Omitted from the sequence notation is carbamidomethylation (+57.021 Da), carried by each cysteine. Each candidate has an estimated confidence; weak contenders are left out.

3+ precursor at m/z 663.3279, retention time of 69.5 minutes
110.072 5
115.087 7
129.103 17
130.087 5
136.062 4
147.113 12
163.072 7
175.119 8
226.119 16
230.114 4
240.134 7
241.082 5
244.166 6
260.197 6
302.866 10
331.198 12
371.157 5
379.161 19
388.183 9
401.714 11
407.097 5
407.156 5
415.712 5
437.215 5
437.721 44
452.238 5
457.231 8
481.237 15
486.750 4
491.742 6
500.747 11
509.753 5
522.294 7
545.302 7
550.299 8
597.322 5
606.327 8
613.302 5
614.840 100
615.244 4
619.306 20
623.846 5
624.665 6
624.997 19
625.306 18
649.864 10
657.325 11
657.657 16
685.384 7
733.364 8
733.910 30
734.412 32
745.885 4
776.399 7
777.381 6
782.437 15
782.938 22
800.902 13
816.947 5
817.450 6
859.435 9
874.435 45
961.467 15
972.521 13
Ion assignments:
| m/z | ion |
|---|---|
| 147.113 | y1 +K |
| 331.198 | y3 +PS |
| 649.864 | y12^2 |
| 685.384 | y13^2 +A |
| 733.910 | y14^2 +P |
| 782.437 | y15^2 +P |
| 129.103 | y1-H2O |
| 130.087 | y1-NH3 |
| 816.947 | y16-H3PO4^2 |
| 241.082 | b2-NH3 |
| 407.097 | b3-H2O |
| 230.114 | a2 |
| 657.325 | p-H2O^3 |
| 657.657 | p-NH3^3 |
| 734.412 | y14^2 M+1 |
| 782.938 | y15^2 M+1 |
| 817.450 | y16-H3PO4^2 M+1 |
ID: QES[Phospho]PPAAAVRPFTPQPSK (high)
Modifications: phosphorylation on S3 | Explained intensity: 28% | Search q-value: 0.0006 | Organism: Homo sapiens | Residues the ladder does not order: Q1-S3, A7-Q15, P16-S17

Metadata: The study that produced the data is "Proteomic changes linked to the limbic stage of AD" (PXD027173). Organism of origin: Homo sapiens. Recorded for this sample: material: brain tissue, entorhinal cortex; clinical group: Alzheimer's disease (Braak stage III-IV); extract: Fe(III)-IMAC phosphopeptide enrichment. Proteins were subjected to digestion with trypsin. The mass spectrometer used was Q Exactive HF, with HCD as the fragmentation method.